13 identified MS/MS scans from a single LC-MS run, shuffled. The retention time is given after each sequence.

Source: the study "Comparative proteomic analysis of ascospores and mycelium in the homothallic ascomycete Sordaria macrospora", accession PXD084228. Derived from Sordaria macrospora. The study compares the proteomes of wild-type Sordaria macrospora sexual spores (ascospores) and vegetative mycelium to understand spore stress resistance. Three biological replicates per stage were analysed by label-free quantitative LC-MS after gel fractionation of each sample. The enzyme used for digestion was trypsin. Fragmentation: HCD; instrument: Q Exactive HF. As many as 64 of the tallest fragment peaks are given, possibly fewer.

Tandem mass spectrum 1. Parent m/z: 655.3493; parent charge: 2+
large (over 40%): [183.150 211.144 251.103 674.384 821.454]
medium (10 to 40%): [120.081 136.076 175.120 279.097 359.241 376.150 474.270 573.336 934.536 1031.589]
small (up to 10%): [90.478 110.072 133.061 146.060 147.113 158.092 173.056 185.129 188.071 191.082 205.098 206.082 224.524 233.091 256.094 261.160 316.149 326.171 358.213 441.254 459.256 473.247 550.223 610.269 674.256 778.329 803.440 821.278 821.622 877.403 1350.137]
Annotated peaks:
175.120 → y1
359.241 → y3
474.270 → y4
573.336 → y5
674.384 → y6
821.454 → y7
934.536 → y8
1031.589 → y9
279.097 → b2
376.150 → b3
158.092 → y1-NH3
803.440 → y7-H2O
459.256 → y8-NH3(2+)
251.103 → a2
183.150 → internal-PL-CO
185.129 → internal-LA
211.144 → internal-PL
261.160 → internal-LF
316.149 → internal-TVD
358.213 → internal-PLF
120.081 → imm F
136.076 → imm Y
Possible peptides:
* DYPLFTVDLAR 90%
RT: 68.8 min

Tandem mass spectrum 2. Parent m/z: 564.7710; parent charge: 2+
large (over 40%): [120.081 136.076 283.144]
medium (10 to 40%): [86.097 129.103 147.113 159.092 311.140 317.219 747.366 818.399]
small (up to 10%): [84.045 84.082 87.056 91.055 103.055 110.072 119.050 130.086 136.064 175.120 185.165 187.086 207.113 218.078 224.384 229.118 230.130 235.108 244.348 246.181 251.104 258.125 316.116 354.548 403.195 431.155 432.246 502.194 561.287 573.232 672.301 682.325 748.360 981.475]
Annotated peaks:
147.113 → y1
246.181 → y2
317.219 → y3
432.246 → y4
561.287 → y5
747.366 → y6
818.399 → y7
981.475 → y8
311.140 → b2
129.103 → y1-H2O
130.086 → y1-NH3
283.144 → a2
207.113 → internal-YA-CO
230.130 → internal-AW-CO
235.108 → internal-YA
258.125 → internal-AW
316.116 → internal-EDA
431.155 → internal-WED
502.194 → internal-AWED
84.045 → imm E-H2O
84.082 → imm K-NH3
120.081 → imm F
136.076 → imm Y
159.092 → imm W
Possible peptides:
* FYAWEDAVK 99%
RT: 40.7 min

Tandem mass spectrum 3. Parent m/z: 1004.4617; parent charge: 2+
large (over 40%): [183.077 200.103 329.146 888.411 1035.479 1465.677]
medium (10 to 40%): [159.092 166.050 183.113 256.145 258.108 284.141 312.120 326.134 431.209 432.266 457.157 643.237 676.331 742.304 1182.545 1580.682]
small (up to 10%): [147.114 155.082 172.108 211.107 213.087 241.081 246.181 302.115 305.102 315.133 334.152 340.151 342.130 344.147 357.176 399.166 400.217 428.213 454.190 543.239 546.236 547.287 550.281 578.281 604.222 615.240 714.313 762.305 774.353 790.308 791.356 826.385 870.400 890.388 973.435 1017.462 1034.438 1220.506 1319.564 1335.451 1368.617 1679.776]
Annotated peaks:
147.114 → y1
246.181 → y2
432.266 → y3
547.287 → y4
676.331 → y5
791.356 → y6
888.411 → y7
1035.479 → y8
1182.545 → y9
1368.617 → y10
1465.677 → y11
1679.776 → y13
200.103 → b2
329.146 → b3
428.213 → b4
543.239 → b5
973.435 → b8
870.400 → y7-H2O
1017.462 → y8-H2O
183.077 → b2-NH3
312.120 → b3-NH3
172.108 → a2
400.217 → a4
213.087 → internal-DP
256.145 → internal-PW-CO
258.108 → internal-QE
284.141 → internal-PW
302.115 → internal-DW
326.134 → internal-EVD-H2O
334.152 → internal-WF
342.130 → internal-PDE
344.147 → internal-EVD
357.176 → internal-QEV
399.166 → internal-DPW
431.209 → internal-PWF
457.157 → internal-PDED
546.236 → internal-DPWF
643.237 → internal-PDEDW
742.304 → internal-PDEDWV
159.092 → imm W
Possible peptides:
* AQEVDPWFFPDEDWVK 99%
RT: 76.8 min

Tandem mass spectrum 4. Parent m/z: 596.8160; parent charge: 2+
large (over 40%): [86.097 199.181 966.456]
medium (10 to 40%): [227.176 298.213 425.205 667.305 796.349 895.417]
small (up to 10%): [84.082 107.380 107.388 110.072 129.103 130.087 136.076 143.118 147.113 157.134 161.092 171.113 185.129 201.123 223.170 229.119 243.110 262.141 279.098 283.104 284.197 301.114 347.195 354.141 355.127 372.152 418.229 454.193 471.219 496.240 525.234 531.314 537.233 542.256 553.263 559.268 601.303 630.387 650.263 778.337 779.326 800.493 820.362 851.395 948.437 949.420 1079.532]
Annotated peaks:
147.113 → y1
262.141 → y2
425.205 → y3
496.240 → y4
553.263 → y5
667.305 → y6
796.349 → y7
895.417 → y8
966.456 → y9
1079.532 → y10
227.176 → b2
298.213 → b3
129.103 → y1-H2O
130.087 → y1-NH3
778.337 → y7-H2O
779.326 → y7-NH3
948.437 → y9-H2O
949.420 → y9-NH3
199.181 → a2
143.118 → internal-AV-CO
157.134 → internal-IA-CO
171.113 → internal-AV
185.129 → internal-IA
201.123 → internal-VE-CO
229.119 → internal-VE
243.110 → internal-NGA
279.098 → internal-YD
283.104 → internal-ENG-H2O
284.197 → internal-IAV
301.114 → internal-ENG
372.152 → internal-ENGA
84.082 → imm K-NH3
86.097 → imm L/I
136.076 → imm Y
Possible peptides:
* IIAVENGAYDK 99%
RT: 22.0 min

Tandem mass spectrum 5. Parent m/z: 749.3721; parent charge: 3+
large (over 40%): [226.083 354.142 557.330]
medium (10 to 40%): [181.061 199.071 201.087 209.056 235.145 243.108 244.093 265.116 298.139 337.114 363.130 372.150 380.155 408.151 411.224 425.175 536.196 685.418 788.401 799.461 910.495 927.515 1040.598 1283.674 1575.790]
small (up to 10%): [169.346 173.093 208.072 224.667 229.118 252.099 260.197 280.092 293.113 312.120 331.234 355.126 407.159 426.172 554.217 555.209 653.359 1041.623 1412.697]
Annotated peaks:
260.197 → y2
331.234 → y3
557.330 → y5
685.418 → y6
799.461 → y7
927.515 → y8
1040.598 → y9
1283.674 → y11
1575.790 → y13
788.401 → y13(2+)
244.093 → b2
372.150 → b3
910.495 → y8-NH3
226.083 → b2-H2O
354.142 → b3-H2O
355.126 → b3-NH3
425.175 → b4-H2O
554.217 → b5-H2O
555.209 → b5-NH3
173.093 → internal-AE-CO
201.087 → internal-AE
229.118 → internal-EV
243.108 → internal-NQ
265.116 → internal-YE-CO
293.113 → internal-YE
298.139 → internal-PEA
411.224 → internal-PEAI
536.196 → internal-YENE
Possible peptides:
* ENQAEVYENELQNKPEAIK 99%
RT: 31.2 min

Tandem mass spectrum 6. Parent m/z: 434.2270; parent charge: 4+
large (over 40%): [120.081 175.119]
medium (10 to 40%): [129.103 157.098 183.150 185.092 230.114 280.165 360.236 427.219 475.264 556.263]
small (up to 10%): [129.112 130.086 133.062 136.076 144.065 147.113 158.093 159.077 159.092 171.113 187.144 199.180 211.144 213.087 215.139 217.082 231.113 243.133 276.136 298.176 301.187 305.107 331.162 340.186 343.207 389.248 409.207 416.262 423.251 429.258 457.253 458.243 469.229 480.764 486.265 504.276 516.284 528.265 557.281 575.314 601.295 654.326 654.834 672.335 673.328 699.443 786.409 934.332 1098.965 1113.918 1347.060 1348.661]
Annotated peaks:
175.119 → y1
360.236 → y3
475.264 → y4
159.092 → y4(3+)
423.251 → y7(2+)
480.764 → y8(2+)
516.284 → y9(2+)
185.092 → b2
298.176 → b3
427.219 → b4
556.263 → b5
158.093 → y1-NH3
343.207 → y3-NH3
457.253 → y4-H2O
280.165 → b3-H2O
409.207 → b4-H2O
157.098 → a2
528.265 → a5
183.150 → internal-PL-CO
187.144 → internal-TL-CO
211.144 → internal-PL
215.139 → internal-TL
217.082 → internal-DT
243.133 → internal-LE
340.186 → internal-PLE
469.229 → internal-PLEE
486.265 → internal-DTLR
120.081 → imm F
129.112 → imm R
Possible peptides:
* SPLEEFADTLRDGKR 99%
RT: 37.2 min

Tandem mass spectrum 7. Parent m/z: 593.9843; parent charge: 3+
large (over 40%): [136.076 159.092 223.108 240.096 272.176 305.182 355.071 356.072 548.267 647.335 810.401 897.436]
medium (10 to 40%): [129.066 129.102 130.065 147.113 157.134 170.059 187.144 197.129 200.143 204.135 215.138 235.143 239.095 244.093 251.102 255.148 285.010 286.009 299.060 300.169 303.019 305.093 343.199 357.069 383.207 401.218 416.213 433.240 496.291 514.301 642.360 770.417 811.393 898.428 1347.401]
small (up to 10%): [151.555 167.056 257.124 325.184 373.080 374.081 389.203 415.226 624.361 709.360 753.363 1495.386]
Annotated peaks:
147.113 → y1
204.135 → y2
305.182 → y3
433.240 → y4
548.267 → y5
647.335 → y6
810.401 → y7
897.436 → y8
300.169 → b2
401.218 → b3
514.301 → b4
642.360 → b5
770.417 → b6
129.102 → y1-H2O
415.226 → y4-H2O
416.213 → y4-NH3
383.207 → b3-H2O
496.291 → b4-H2O
272.176 → a2
187.144 → internal-LT-CO
197.129 → internal-LT-H2O
215.138 → internal-LT
223.108 → internal-SY-CO
244.093 → internal-DQ
251.102 → internal-SY
257.124 → internal-QQ
325.184 → internal-TLQ-H2O
343.199 → internal-TLQ
136.076 → imm Y
159.092 → imm W
Possible peptides:
* WLTLQQISYVDQTGK 99%
RT: 59.6 min

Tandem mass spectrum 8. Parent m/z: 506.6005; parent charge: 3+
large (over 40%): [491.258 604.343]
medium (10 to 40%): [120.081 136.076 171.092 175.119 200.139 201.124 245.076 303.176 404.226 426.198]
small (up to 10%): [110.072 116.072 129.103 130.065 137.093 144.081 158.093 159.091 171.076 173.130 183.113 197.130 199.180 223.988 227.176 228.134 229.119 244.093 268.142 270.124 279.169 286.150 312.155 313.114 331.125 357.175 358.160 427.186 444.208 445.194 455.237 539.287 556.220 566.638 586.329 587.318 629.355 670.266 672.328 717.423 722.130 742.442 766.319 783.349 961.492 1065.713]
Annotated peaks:
175.119 → y1
303.176 → y2
404.226 → y3
491.258 → y4
604.343 → y5
717.423 → y6
961.492 → y8
229.119 → b2
357.175 → b3
444.208 → b4
672.328 → b6
158.093 → y1-NH3
286.150 → y2-NH3
586.329 → y5-H2O
587.318 → y5-NH3
426.198 → b4-H2O
427.186 → b4-NH3
539.287 → b5-H2O
783.349 → b7-H2O
201.124 → a2
199.180 → internal-IL-CO
227.176 → internal-IL
244.093 → internal-DQ
245.076 → internal-DE
313.114 → internal-DQS-H2O
331.125 → internal-DQS
358.160 → internal-LDE
445.194 → internal-SLDE
Possible peptides:
* LDQSLDEILSTQR 99%
RT: 50.5 min

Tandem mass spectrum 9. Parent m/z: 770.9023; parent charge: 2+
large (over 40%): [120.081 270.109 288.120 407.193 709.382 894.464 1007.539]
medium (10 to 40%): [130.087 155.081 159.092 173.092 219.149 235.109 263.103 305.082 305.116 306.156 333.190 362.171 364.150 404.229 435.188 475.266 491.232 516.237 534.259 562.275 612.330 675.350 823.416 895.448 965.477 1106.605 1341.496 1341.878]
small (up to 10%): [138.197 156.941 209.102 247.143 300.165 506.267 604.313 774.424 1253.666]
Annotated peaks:
333.190 → y2
404.229 → y3
475.266 → y4
612.330 → y5
709.382 → y6
823.416 → y7
894.464 → y8
1007.539 → y9
1106.605 → y10
1253.666 → y11
173.092 → b2
288.120 → b3
435.188 → b4
534.259 → b5
130.087 → y1-NH3
155.081 → b2-H2O
270.109 → b3-H2O
516.237 → b5-H2O
407.193 → a4
209.102 → internal-HA
219.149 → internal-FV-CO
235.109 → internal-DF-CO
247.143 → internal-FV
263.103 → internal-DF
306.156 → internal-PHA
362.171 → internal-DFV
364.150 → internal-TDF
120.081 → imm F
159.092 → imm W
Possible peptides:
* ATDFVLANPHAAWK 99%
RT: 35.4 min

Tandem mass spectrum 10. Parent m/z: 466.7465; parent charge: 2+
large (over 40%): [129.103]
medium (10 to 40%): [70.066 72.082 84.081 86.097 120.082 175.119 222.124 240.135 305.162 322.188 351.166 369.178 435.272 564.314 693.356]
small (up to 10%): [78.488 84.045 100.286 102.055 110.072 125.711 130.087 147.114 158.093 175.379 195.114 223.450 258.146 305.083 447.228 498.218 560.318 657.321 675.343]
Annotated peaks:
175.119 → y1
322.188 → y2
435.272 → y3
564.314 → y4
693.356 → y5
240.135 → b2
369.178 → b3
498.218 → b4
158.093 → y1-NH3
305.162 → y2-NH3
675.343 → y5-H2O
222.124 → b2-H2O
351.166 → b3-H2O
84.045 → a1
258.146 → internal-KE
84.081 → imm K-NH3
86.097 → imm L/I
102.055 → imm E
120.082 → imm F
Possible peptides:
* [Gln->pyro-Glu]-QKEELFR 99%
RT: 22.9 min

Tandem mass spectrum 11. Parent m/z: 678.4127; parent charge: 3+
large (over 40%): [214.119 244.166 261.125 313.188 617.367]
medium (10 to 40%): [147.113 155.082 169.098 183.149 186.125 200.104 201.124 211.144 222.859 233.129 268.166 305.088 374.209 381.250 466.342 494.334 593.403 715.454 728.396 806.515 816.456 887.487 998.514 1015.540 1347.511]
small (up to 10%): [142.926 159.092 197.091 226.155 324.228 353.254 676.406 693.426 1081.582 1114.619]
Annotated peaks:
147.113 → y1
244.166 → y2
617.367 → y5
816.456 → y7
1114.619 → y10
214.119 → b2
313.188 → b3
693.426 → b7
806.515 → b8
226.155 → y2-H2O
728.396 → y6-NH3
197.091 → b2-NH3
676.406 → b7-NH3
186.125 → a2
155.082 → internal-GP
183.149 → internal-PL-CO
200.104 → internal-QA
211.144 → internal-PL
233.129 → internal-PY-CO
261.125 → internal-PY
268.166 → internal-LGP
324.228 → internal-PLL
374.209 → internal-PYL
381.250 → internal-LGPL
Possible peptides:
* VNVLGPLLLVQAAQPYLPK 99%
RT: 83.8 min

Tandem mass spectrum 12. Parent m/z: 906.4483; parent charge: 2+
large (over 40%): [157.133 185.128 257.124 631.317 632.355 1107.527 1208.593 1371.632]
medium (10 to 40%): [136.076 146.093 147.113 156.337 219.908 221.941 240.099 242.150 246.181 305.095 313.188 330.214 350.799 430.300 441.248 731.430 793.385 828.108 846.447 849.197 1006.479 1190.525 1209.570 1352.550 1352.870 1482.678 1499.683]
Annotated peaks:
147.113 → y1
246.181 → y2
430.300 → y4
632.355 → y6
731.430 → y7
846.447 → y8
1006.479 → y9
1107.527 → y10
1208.593 → y11
1371.632 → y12
1499.683 → y13
185.128 → b2
313.188 → b3
441.248 → b4
1482.678 → y13-NH3
157.133 → a2
242.150 → internal-LQ
257.124 → internal-QQ
136.076 → imm Y
Possible peptides:
* ALQQYTTC[Carbamidomethyl]DVSDALVK 99%
RT: 40.8 min

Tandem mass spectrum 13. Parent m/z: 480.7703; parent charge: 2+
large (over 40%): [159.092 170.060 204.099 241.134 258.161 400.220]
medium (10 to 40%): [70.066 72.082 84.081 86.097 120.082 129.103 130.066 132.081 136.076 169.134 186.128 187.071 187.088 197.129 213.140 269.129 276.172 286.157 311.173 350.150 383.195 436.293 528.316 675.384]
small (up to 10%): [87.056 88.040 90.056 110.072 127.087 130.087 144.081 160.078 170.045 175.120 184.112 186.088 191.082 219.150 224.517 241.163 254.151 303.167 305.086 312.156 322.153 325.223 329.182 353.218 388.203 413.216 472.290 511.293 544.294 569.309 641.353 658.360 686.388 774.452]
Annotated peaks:
90.056 → y1
204.099 → y2
303.167 → y3
400.220 → y4
528.316 → y5
675.384 → y6
774.452 → y7
286.157 → b2
186.088 → y2-H2O
187.071 → y2-NH3
383.195 → y4-NH3
511.293 → y5-NH3
544.294 → b4-NH3
641.353 → b5-NH3
258.161 → a2
169.134 → internal-PV-CO
197.129 → internal-PV
276.172 → internal-FK
311.173 → internal-PVN
325.223 → internal-KPV
472.290 → internal-VFKP
70.066 → imm P
72.082 → imm V
84.081 → imm K-NH3
87.056 → imm N
120.082 → imm F
159.092 → imm W
Possible peptides:
* WVFKPVNA 99%
RT: 36.3 min